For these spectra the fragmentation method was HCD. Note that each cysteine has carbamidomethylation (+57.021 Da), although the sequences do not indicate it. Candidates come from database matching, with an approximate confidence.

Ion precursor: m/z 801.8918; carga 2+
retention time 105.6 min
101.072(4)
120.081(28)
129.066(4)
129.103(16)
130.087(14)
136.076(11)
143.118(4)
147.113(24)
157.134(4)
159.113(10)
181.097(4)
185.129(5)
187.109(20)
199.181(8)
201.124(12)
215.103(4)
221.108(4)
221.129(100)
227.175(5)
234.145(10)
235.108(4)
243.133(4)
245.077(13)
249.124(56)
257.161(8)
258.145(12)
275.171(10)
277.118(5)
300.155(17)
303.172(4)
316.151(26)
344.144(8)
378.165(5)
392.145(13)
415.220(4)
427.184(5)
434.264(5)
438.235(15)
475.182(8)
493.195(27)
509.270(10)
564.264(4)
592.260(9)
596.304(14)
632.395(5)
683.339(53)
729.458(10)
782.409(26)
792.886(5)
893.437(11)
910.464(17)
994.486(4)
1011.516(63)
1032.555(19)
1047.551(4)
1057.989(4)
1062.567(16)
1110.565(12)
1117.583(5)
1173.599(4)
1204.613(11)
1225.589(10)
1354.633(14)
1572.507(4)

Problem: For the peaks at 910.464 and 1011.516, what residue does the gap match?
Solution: The match is threonine (T): gap 101.052, residue mass 101.048.

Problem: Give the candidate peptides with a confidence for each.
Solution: TFEDVTQVSSAYQK, probability 99%

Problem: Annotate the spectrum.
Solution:
101.072 → imm Q
120.081 → imm F
129.103 → y1-H2O
130.087 → y1-NH3
136.076 → imm Y
147.113 → y1
159.113 → internal VS-CO
187.109 → internal VS
201.124 → internal VT
215.103 → internal DV
221.129 → a2
235.108 → internal AY
245.077 → internal ED
249.124 → b2
257.161 → y2-H2O
258.145 → y2-NH3
275.171 → y2
277.118 → internal FE
316.151 → internal DVT
344.144 → internal EDV
378.165 → b3
392.145 → internal FED
438.235 → y3
475.182 → b4-H2O
493.195 → b4
509.270 → y4
564.264 → a5
592.260 → b5
596.304 → y5
683.339 → y6
782.409 → y7
792.886 → prec-H2O++
893.437 → y8-NH3
910.464 → y8
994.486 → y9-NH3
1011.516 → y9
1110.565 → y10
1225.589 → y11
1354.633 → y12

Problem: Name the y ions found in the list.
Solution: y1, y2, y3, y4, y5, y6, y7, y8, y9, y10, y11 and y12.

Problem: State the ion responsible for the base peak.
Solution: mz=221.129; ion=a2; description=the first 2 residues (TF), charge 1+, minus CO